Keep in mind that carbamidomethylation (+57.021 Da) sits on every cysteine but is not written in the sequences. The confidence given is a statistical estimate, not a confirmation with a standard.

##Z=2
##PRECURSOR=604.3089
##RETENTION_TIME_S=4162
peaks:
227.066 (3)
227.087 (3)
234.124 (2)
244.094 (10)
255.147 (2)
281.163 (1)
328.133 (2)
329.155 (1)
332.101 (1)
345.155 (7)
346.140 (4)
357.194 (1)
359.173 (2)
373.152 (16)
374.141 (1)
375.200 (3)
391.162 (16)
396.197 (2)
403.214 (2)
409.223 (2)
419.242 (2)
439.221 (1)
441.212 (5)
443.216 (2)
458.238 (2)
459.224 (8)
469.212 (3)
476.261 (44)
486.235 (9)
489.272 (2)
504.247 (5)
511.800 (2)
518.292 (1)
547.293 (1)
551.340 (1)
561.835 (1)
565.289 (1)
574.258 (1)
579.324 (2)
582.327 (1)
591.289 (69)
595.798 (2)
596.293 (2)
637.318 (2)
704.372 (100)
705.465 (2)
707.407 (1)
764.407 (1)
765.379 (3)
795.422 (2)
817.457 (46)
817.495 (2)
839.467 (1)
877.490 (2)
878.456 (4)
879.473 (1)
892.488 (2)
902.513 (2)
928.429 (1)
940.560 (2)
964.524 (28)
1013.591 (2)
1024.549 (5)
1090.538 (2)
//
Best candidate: ENFLIDGFPR (secure)
Modifications: none; Molecular formula: C56H82N14O16; Precursor mass error: -0.1 ppm; Explained intensity: 77%; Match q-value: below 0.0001; Measured neutral mass: 1206.603 Da
Ions assigned: b2-NH3+ = 227.066; b2+ = 244.094; y2-NH3+ = 255.147; b3-H2O+ = 373.152; int. NFL = 375.200; b3+ = 391.162; y3+ = 419.242; y4+ = 476.261; b4-H2O+ = 486.235; int. FLID = 489.272; b4+ = 504.247; y5-NH3+ = 574.258; y5+ = 591.289; p-NH3++ = 595.798; y6+ = 704.372; y7+ = 817.457; y8+ = 964.524

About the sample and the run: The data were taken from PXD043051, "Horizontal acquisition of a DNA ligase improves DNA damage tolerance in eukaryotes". The sample is from Adineta vaga. Enzyme used for proteolysis: trypsin. Spectra were acquired on timsTOF Pro.